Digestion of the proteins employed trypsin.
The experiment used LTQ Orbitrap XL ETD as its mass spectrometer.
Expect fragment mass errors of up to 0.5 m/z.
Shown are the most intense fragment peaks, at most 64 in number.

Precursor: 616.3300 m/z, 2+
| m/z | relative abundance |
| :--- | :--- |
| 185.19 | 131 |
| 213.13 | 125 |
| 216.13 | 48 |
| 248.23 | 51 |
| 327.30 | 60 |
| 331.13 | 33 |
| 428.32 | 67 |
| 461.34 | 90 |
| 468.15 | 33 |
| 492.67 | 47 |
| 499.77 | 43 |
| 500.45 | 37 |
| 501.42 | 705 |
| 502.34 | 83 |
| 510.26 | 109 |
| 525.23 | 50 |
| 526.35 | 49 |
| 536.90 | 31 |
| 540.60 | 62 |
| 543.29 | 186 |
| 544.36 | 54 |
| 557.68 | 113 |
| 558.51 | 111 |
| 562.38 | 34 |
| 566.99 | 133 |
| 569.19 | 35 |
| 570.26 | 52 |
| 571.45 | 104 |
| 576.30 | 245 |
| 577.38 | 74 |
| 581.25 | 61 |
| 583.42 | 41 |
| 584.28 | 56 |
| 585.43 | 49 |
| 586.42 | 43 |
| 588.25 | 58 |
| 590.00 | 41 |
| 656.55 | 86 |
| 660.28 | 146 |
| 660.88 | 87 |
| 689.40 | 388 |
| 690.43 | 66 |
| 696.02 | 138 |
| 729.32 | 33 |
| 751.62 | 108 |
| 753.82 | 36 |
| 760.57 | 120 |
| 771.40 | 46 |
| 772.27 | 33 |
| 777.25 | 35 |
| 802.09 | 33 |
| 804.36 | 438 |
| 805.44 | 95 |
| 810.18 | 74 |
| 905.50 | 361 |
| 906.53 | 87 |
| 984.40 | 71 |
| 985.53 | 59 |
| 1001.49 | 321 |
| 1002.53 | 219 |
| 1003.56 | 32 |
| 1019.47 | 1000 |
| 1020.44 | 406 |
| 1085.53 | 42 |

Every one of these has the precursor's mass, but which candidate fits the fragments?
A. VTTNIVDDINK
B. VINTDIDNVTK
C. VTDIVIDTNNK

Candidate B, VINTDIDNVTK. Totals of matched b and y ions: 2 for A, 17 for B and 2 for C.

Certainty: confident, 99%
Marked peaks:
m/z 185.19: a2
m/z 213.13: b2
m/z 248.23: y2
m/z 327.30: b3
m/z 428.32: b4
m/z 461.34: y4
m/z 501.42: y9-H2O++
m/z 510.26: y9++
m/z 525.23: b5-H2O
m/z 543.29: b5
m/z 544.36: b5 isotope
m/z 566.99: y10++
m/z 576.30: y5
m/z 577.38: y5 isotope
m/z 689.40: y6
m/z 690.43: y6 isotope
m/z 771.40: b7
m/z 804.36: y7
m/z 805.44: y7 isotope
m/z 905.50: y8
m/z 906.53: y8 isotope
m/z 984.40: b9
m/z 1019.47: y9
m/z 1020.44: y9 isotope
m/z 1085.53: b10